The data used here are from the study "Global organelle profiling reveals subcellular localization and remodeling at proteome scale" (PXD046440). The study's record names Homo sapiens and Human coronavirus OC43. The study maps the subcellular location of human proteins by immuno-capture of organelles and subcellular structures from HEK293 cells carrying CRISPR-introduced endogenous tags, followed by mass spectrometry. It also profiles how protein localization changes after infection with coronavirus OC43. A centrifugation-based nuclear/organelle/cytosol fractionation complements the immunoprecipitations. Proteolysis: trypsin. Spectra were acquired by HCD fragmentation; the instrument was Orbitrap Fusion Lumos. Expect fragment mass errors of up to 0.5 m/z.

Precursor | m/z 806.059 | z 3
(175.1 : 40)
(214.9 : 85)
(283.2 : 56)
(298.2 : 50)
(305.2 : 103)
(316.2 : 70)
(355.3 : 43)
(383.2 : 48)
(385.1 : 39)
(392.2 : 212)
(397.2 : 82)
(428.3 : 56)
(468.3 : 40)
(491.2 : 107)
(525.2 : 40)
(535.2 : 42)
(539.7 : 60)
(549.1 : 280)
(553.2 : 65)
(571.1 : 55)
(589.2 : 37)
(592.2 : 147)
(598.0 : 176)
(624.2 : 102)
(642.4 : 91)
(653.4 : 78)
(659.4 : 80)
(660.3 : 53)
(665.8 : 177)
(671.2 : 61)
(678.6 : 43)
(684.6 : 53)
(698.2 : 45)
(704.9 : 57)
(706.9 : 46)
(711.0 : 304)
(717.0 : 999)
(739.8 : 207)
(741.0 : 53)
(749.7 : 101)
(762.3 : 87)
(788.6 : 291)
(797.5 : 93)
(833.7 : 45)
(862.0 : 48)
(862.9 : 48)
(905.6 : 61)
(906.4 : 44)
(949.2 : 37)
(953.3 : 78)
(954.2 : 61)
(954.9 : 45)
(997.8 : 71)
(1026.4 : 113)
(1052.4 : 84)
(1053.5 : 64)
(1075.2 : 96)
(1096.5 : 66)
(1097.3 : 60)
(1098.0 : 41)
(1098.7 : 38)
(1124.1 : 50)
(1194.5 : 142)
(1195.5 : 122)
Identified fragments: 175.1 [y_1]; 214.9 [y_3^2]; 298.2 [y_4^2]; 491.2 [b_6-H2O]; 549.1 [y_11-H3PO4^2 or y_10^2]; 598.0 [y_11^2]; 653.4 [b_8]; 711.0 [y_13^2 or y_22-H2O^3]; 717.0 [y_22^3 or y_23-H3PO4^3]; 739.8 [y_14^2 or y_15-H3PO4^2]; 749.7 [y_23^3]; 788.6 [y_15^2]; 833.7 [y_17-H3PO4^2]; 862.0 [y_18-H3PO4^2]; 905.6 [y_19-H3PO4^2]; 949.2 [y_20-H3PO4^2]; 1075.2 [y_22^2]; 1096.5 [y_11-H3PO4]; 1194.5 [y_11]; 1195.5 [y_11+i]
Best candidate: VAPGPSSGSTPGQVPGSSALSS(+79.97)PRR
How sure: 0.75
Lower-ranked matches: VAPGPSSGSTPGQVPGSS(+79.97)ALSSPRR, probability 0.05; VAPGPSSGSTPGQVPGSSALS(+79.97)SPRR, probability 0.05; VAPGPSSGSTPGQVPGS(+79.97)SALSSPRR, probability 0.05
The fragments leave the site open.
Protein's organism: Homo sapiens
Precursor neutral mass: 2415.155 Da